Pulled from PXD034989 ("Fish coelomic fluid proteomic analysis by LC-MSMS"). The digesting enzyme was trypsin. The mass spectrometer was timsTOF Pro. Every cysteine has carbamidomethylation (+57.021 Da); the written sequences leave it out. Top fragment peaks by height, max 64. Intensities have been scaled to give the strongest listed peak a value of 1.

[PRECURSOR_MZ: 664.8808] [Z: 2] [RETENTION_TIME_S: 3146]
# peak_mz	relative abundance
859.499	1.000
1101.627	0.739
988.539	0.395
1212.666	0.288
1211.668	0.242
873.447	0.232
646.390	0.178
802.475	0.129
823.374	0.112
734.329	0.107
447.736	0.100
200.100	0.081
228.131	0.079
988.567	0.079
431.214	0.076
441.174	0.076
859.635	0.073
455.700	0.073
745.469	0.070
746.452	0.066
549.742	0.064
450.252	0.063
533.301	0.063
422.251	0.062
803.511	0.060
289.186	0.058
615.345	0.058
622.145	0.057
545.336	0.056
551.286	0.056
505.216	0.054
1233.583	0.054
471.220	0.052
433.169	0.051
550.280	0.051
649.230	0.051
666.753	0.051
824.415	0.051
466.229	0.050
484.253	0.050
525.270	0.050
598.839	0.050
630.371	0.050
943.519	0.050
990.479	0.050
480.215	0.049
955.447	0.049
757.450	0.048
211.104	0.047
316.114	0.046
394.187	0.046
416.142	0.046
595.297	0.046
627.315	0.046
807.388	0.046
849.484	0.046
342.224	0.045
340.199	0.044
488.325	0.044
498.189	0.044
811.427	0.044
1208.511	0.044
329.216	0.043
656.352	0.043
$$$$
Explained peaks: b2-NH3 211.104 | b2 228.131 | y5 545.336 | y12²⁺ 615.345 | y6 646.390 | y7 745.469 | y8 802.475 | y9 859.499 | y10 988.539 | y11 1101.627 | y12-H2O 1211.668 | y12-NH3 1212.666
Putative peptide: VQLEGGVTSIAVR (firm)
Mods: none
Mass error: +0.8 ppm
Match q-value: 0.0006
Observed mass: 1327.747 Da